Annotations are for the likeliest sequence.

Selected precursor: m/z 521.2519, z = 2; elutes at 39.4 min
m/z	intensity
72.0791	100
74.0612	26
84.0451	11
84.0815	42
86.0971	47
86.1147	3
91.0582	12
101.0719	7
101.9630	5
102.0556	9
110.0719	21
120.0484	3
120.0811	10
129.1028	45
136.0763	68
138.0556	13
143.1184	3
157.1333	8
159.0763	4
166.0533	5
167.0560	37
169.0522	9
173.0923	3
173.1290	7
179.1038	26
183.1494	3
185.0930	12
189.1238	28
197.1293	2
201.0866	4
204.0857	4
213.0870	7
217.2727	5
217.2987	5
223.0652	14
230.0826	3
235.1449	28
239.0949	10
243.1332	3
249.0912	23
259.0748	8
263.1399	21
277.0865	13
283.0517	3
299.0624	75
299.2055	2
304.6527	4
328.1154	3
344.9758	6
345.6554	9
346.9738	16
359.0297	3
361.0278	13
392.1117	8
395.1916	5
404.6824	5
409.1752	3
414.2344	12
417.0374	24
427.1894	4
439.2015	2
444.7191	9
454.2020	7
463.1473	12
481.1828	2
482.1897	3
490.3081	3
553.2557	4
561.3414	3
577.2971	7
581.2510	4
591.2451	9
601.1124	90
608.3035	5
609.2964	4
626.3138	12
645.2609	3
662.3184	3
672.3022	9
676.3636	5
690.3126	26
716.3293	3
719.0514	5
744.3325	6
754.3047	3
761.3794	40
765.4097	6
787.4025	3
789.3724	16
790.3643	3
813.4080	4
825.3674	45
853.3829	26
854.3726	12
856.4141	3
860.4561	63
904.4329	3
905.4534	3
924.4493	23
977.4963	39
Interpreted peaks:
189.1238	y2
765.4097	y7
277.0865	b2
392.1117	b3
463.1473	b4
591.2451	b5
690.3126	b6
345.6554	b6²⁺
853.3829	b7
427.1894	b7²⁺
213.0870	b2-CH4SO
259.0748	b2-H2O
328.1154	b3-CH4SO
626.3138	b6-CH4SO
672.3022	b6-H2O
789.3724	b7-CH4SO
120.0484	a1
249.0912	a2
662.3184	a6
299.2055	internal AKV
414.2344	internal DAKV
72.0791	V immonium
84.0451	E-H2O immonium
84.0815	K-NH3 immonium
102.0556	E immonium
136.0763	Y immonium
Peptide: M[Oxidation]EDAKVYVA, confident
Mods: oxidation on M1
Calculated mass: 1040.4848 Da
Precursor mass error: +4.2 ppm
Cleavages seen: 6 of 8
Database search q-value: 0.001
From protein: Thioredoxin domain-containing protein 5 (TXNDC5, Q8NBS9)
Measured neutral mass: 1040.489 Da
Residues whose order the peaks leave open: M1-E2, V8-A9

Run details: The sample was taken from Homo sapiens. Conditions of this sample: extract: MHC class I immunoprecipitated peptides. Keep in mind that nobody digested this sample with a protease before measuring it. Acquisition instrument: orbitrap.